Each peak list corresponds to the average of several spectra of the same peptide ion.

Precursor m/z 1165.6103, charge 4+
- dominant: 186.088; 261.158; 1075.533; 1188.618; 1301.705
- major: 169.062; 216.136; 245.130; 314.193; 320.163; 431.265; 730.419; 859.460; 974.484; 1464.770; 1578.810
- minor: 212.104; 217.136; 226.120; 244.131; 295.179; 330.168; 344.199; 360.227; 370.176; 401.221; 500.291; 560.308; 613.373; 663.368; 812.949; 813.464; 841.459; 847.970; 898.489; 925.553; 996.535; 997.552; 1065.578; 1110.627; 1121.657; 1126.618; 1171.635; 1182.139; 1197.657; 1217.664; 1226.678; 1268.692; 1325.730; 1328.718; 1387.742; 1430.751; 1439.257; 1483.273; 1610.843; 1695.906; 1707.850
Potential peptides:
  GQPSKPFVGVLSAGIN(deam)AASPNKELAKEFLENYLLTDEGLEAVNK | 65%
  GQPSKPFVGVLSAGINAASPN(deam)KELAKEFLENYLLTDEGLEAVNK | 25%
  GQPSKPFVGVLSAGINAASPNKELAKEFLEN(deam)YLLTDEGLEAVNK | 10%
The peaks do not settle the modification site.
From protein: Maltose/maltodextrin-binding periplasmic protein (malE, P0AEX9)
Species: Escherichia coli
Labelled peaks under the best match:
| m/z | ion |
|---|---|
| 169.062 | b2-NH3+ |
| 186.088 | b2+ |
| 212.104 | PN internal |
| 216.136 | y4++ |
| 217.136 | PF-CO internal |
| 226.120 | QP internal |
| 244.131 | y2-NH3+ |
| 245.130 | PF internal |
| 261.158 | y2+ |
| 330.168 | LTD internal |
| 344.199 | PFV internal |
| 360.227 | y3+ |
| 370.176 | b4+ |
| 401.221 | PFVG internal |
| 431.265 | y4+ |
| 500.291 | PFVGV internal |
| 560.308 | y5+ |
| 613.373 | PFVGVL internal |
| 663.368 | b14++ |
| 730.419 | y7+ |
| 812.949 | b17++ |
| 813.464 | a8+ |
| 841.459 | b8+ |
| 859.460 | y8+ |
| 898.489 | b9+ |
| 974.484 | y9+ |
| 997.552 | b10+ |
| 1075.533 | y10+ |
| 1110.627 | b11+ |
| 1188.618 | y11+ |
| 1301.705 | y12+ |
| 1325.730 | b14+ |
| 1430.751 | y40+++ |
| 1439.257 | y25++ |
| 1464.770 | y13+ |
| 1578.810 | y14+ |
| 1695.906 | b18+ |
| 1707.850 | y15+ |

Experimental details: Sampled organism(s): Escherichia coli. MS/MS fragmentation: HCD.